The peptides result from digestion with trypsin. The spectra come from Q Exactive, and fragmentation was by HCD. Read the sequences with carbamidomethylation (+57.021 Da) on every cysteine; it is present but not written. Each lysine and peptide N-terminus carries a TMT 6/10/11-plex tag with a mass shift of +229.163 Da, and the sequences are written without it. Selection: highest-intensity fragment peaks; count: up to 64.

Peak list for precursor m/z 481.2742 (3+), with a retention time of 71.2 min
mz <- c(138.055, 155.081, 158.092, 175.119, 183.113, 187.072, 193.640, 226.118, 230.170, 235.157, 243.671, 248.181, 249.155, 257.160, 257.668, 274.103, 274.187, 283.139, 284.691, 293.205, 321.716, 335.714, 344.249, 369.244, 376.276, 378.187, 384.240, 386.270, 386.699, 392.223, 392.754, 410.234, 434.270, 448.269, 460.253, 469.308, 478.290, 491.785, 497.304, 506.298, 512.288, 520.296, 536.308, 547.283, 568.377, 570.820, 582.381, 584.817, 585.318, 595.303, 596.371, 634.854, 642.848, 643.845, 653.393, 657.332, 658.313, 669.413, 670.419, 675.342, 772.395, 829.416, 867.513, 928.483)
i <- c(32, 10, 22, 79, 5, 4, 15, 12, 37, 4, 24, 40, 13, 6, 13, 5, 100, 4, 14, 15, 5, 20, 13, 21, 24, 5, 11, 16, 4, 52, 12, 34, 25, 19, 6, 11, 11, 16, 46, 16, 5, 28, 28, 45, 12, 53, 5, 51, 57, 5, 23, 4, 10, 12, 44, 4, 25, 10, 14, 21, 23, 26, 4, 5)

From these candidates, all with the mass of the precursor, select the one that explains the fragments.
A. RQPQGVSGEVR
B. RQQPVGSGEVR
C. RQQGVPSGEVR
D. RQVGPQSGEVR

D
Matched b and y ions: 12 for A, 12 for B, 12 for C and 19 for D.

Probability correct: 99%
Fragment matches:
  274.19 y2
  175.12 y1
  585.32 b9(2+) 13C
  584.82 b9(2+)
  497.30 b2-NH3
  547.28 y5
  653.39 b4-NH3
  230.17 whole tag
  520.30 b8(2+)
  829.42 y8
  658.31 y6-NH3
  772.40 y7
  596.37 b3-NH3
  158.09 y1-NH3
  675.34 y6
  335.71 b4(2+)
  448.27 b6(2+)
  491.79 b7(2+)
  386.27 b1
  193.64 b1(2+)
  670.42 b4
  257.67 b2(2+)
  249.16 b2-NH3(2+)
  226.12 int(PQ)
  384.24 b5(2+)
  155.08 int(GP)
  257.16 y2-NH3
  460.25 y4
  928.48 y9
  378.19 y7-NH3(2+)
  274.10 int(SGE)
  386.70 y7(2+)
  283.14 int(GPQ)
  187.07 int(GE)
  657.33 y6-H2O